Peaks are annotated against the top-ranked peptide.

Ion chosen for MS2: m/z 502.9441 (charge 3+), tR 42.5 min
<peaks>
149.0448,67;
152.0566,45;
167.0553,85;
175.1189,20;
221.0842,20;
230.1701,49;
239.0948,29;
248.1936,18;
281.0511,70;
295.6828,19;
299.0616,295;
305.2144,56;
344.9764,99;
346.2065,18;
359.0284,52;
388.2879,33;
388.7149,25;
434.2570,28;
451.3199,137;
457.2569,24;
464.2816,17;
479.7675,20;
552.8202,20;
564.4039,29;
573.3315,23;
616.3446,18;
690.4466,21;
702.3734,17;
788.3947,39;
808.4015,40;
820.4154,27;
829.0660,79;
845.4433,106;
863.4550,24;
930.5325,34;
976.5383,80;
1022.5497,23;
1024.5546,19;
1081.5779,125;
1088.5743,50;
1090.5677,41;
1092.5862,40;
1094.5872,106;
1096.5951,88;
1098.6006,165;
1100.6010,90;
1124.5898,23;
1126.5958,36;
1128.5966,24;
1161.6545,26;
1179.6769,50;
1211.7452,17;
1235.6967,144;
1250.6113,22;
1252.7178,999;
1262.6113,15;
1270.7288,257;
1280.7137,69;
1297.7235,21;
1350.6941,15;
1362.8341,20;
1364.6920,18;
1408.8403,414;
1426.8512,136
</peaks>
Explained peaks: b2++ = 295.68 | intact tag = 305.21 | b4++ = 388.71 | b1 = 434.26 | y1 = 451.32 | b6-H3PO4++ = 479.77 | y2 = 564.40 | b2-NH3 = 573.33 | y4-H3PO4 = 690.45 | b3-NH3 = 702.37 | b5-H3PO4 = 845.44
Likeliest peptide: [TMTpro]-EREGS[Phospho]LK[TMTpro]
Estimated confidence: fairly confident
Modified residues: a TMTpro tag on the N-terminus, phosphorylation on S5 and a TMTpro tag on K7
Elemental formula: C49[13C]14H110N13[15N]4O22P
Share of listed intensity explained: 10%
From protein: Brefeldin A-inhibited guanine nucleotide-exchange protein 2 (Arfgef2, A2A5R2)
Species: Mus musculus
Neutral mass: 1505.810 Da
Order not shown by the fragments: E3-G4

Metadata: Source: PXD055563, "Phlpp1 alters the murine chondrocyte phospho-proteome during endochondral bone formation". The sample was sourced from Mus musculus. The peptides come from proteins digested with trypsin. Run on Orbitrap Fusion Lumos.